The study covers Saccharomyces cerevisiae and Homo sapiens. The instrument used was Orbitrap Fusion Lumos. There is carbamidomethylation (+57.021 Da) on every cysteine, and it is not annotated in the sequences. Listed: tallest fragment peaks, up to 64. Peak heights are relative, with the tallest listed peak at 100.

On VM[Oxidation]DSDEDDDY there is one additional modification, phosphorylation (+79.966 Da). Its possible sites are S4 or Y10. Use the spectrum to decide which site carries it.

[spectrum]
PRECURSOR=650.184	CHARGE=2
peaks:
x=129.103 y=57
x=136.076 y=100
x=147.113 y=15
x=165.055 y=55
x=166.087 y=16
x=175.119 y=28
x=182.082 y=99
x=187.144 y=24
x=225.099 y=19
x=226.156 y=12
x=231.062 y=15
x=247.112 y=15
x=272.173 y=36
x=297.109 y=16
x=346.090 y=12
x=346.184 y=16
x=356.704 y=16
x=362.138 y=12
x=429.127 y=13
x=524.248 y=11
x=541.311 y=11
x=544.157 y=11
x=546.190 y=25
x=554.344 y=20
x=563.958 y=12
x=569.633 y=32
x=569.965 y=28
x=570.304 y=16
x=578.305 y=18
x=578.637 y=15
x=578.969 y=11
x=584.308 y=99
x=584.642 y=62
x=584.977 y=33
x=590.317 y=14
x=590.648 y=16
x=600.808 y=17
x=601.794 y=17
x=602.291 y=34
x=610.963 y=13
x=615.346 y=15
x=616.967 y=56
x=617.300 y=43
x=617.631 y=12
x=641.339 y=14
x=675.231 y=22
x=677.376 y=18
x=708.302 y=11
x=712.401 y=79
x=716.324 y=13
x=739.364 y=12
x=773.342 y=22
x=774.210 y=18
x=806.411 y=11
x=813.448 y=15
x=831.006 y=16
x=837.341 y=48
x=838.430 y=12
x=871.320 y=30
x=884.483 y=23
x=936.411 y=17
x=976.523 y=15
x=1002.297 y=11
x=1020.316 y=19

Supporting ion data: y(1) at 182.082 and y(2) at 297.109. Fit: S4, not Y10. The modified site is S4, giving VM[Oxidation]DS[Phospho]DEDDDY.

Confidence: confident, 99%
Peak identities: immonium Y at 136.08; y(1) at 182.08; b(2) at 247.11; y(2) at 297.11; b(3) at 362.14; b(5)-H3PO4 at 546.19; b(6)-H3PO4 at 675.23; b(9)-H3PO4 at 1020.32